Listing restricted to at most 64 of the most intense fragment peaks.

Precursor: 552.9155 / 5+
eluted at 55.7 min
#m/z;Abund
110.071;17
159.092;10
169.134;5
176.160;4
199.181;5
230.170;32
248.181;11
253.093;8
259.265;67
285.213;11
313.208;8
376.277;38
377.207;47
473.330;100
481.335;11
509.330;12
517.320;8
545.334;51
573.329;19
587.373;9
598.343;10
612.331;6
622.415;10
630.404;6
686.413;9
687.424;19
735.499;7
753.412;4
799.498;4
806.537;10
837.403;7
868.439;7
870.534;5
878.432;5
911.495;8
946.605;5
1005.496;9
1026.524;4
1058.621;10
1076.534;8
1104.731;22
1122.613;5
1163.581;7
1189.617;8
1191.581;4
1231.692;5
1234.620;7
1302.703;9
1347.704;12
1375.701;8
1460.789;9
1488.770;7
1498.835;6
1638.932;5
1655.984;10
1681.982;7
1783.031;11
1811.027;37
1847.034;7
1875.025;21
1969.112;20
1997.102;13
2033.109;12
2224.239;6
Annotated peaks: y(1)+ +K[TMT6plex] 376.277, y(2)+ +P 473.330, y(3)+ +N 587.373, y(9)+ 1638.932, b(1)+ +[TMT6plex]-M[Oxidation] 377.207, b(3)+ +PV 573.329, b(4)+ +I 686.413, b(5)+ +L 799.498, b(6)+ +A 870.534, b(8)+ +HD 1122.613, b(12)+ 1875.025, b(3)-CH4SO+ 509.330, b(4)-CH4SO+ 622.415, b(5)-CH4SO+ 735.499, b(6)-CH4SO+ 806.537, b(8)-CH4SO+ 1058.621, b(11)-CH4SO+ 1681.982, b(12)-CH4SO+ 1811.027, b(13)-CH4SO+ 1997.102, b(15)-CH4SO+ 2224.239, a(3)+ 545.334, a(12)+ 1847.034, int. HEK[TMT6plex]E 753.412, imm. H 110.071, imm. W 159.092, cleaved tag 230.170
Leading candidate: [TMT6plex]-M[Oxidation]PVILAHDHEK[TMT6plex]EWLNPK[TMT6plex]
Match confidence: confident
Other contenders: none close
PTMs: a TMT 6/10/11-plex tag on the N-terminus, oxidation on M1, a TMT 6/10/11-plex tag on K11 and a TMT 6/10/11-plex tag on K17; Chemical formula: C118[13C]12H205N28[15N]3O32S; Calculated monoisotopic mass: 2759.5401 Da; Error: +0.4 ppm; Share of listed intensity explained: 56%; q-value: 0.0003; Source protein: Abasic site processing protein YoaM (yoaM, O34906); Protein positions: 166-182; Taxon: Bacillus subtilis; Precursor neutral mass: 2759.541 Da; Residues whose order the peaks leave open: P2-V3, H7-D8, H9-E12, W13-L14

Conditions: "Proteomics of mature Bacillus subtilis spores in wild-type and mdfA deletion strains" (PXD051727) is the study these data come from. Sample source (organism): Bacillus subtilis PY79. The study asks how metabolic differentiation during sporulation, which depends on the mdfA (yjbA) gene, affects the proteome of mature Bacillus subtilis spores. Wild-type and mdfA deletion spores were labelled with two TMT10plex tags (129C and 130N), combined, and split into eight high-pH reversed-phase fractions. Conditions of this sample: strain: PY79; material: mature spores; extract: high pH reversed-phase peptide fraction; fraction: 5. Cleaved with trypsin. Acquired on Orbitrap Fusion.